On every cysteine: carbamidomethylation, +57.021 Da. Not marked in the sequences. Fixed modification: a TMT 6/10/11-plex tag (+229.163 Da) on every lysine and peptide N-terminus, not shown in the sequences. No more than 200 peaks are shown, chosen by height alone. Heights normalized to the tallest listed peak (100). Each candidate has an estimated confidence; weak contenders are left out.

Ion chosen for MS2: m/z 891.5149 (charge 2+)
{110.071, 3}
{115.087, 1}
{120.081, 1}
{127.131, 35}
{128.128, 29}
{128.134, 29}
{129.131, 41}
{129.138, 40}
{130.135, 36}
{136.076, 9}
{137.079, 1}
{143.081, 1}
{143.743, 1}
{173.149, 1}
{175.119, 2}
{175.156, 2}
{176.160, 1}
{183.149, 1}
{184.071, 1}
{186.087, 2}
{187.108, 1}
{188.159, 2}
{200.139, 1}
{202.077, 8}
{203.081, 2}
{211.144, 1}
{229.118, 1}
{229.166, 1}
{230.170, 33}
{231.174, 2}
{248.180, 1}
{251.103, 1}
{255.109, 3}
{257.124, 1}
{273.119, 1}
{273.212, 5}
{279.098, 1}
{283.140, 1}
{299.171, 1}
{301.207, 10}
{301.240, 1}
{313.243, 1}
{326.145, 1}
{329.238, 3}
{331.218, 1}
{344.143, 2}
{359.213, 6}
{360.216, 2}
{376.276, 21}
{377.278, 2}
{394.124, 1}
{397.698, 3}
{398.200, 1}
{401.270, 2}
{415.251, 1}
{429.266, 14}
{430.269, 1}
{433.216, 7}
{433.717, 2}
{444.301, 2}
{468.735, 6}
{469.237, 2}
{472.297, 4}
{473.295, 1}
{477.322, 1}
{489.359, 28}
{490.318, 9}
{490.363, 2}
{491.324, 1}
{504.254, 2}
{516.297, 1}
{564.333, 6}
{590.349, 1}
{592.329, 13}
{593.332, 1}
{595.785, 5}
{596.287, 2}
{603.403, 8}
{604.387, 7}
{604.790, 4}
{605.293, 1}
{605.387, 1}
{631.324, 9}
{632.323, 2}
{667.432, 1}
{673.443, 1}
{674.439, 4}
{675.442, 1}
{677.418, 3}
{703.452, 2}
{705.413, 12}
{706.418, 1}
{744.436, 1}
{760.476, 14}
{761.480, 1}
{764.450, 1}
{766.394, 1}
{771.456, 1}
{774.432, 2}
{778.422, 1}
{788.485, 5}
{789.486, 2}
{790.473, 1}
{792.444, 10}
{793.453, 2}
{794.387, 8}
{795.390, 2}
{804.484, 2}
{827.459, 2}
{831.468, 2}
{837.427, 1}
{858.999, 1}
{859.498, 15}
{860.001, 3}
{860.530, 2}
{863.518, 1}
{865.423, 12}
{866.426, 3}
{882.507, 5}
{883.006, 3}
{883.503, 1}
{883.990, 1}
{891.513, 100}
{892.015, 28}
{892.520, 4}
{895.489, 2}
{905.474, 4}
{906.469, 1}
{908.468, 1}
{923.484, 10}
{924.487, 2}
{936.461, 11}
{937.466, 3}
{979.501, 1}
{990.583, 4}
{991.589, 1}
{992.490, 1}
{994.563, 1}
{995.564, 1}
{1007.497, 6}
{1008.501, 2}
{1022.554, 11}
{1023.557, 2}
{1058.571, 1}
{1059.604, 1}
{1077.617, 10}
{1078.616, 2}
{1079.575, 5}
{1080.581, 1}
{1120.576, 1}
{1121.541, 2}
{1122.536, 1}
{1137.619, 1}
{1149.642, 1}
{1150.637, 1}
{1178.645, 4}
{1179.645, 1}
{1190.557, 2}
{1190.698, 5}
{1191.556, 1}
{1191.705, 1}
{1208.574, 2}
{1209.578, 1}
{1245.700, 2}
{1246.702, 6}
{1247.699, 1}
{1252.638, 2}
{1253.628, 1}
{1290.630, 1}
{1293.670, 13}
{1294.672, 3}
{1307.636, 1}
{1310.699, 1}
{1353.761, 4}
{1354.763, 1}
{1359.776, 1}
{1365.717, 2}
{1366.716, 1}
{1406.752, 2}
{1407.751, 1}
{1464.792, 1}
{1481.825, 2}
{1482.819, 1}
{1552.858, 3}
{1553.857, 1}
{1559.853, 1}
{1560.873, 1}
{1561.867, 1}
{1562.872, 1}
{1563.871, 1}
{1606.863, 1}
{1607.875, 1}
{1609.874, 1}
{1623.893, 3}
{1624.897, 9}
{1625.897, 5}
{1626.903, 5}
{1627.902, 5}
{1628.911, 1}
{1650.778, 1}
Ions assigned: 127.13: tag reporter; 128.13: tag reporter; 128.13: tag reporter; 129.13: tag reporter; 129.14: tag reporter; 130.14: tag reporter; 136.08: immonium Y; 137.08: immonium Y iso1; 229.12: int(DI); 230.17: cleaved tag; 231.17: cleaved tag iso1; 273.21: a1; 301.21: b1; 376.28: y1; 377.28: y1 iso1; 401.27: a2; 429.27: b2; 430.27: b2 iso1; 489.36: y2; 490.36: y2 iso1; 564.33: a3; 592.33: b3; 593.33: b3 iso1; 604.39: y3; 605.39: y3 iso1; 677.42: a4; 703.45: y4; 705.41: b4; 706.42: b4 iso1; 760.48: y5; 761.48: y5 iso1; 764.45: a5; 774.43: b5-H2O; 792.44: b5; 793.45: b5 iso1; 882.51: precursor-H2O++; 883.01: precursor-H2O++ iso1; 883.50: precursor-H2O++ iso2; 891.51: precursor++; 892.02: precursor++ iso1; 892.52: precursor++ iso2; 895.49: a6; 905.47: b6-H2O; 906.47: b6-H2O iso1; 923.48: b6; 924.49: b6 iso1; 990.58: y7; 991.59: y7 iso1; 994.56: a7; 995.56: a7 iso1; 1022.55: b7; 1023.56: b7 iso1; 1059.60: y8-H2O; 1077.62: y8; 1078.62: y8 iso1; 1079.58: b8; 1080.58: b8 iso1; 1178.65: b9; 1179.65: b9 iso1; 1190.70: y9; 1191.71: y9 iso1; 1293.67: b10; 1294.67: b10 iso1; 1353.76: y10; 1354.76: y10 iso1; 1406.75: b11; 1407.75: b11 iso1; 1464.79: y11-NH3; 1481.83: y11; 1482.82: y11 iso1
Rank 1: AQYLSMVGVDIK (0.99)
Modifications: only the fixed ones; Calculated mass: 1781.0163 Da; Mass error: -0.6 ppm; Cleavages seen: 11 of 11; Protein match: Peptidase M61 (EU348_15740, A0A411DQB2); Position in protein: 476-487; Observed mass: 1781.015 Da; Cleavage: one end was not made by the enzyme; Stretches of unproven order: none

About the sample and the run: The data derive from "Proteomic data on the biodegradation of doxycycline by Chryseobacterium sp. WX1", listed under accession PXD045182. The sample was obtained from Chryseobacterium sp. P567. Conditions of this sample: strain: WX1; material: cells; time: 24 h; medium: doxycycline degradation medium. Protease used: trypsin. How were the spectra acquired? On Orbitrap Exploris 480, using HCD.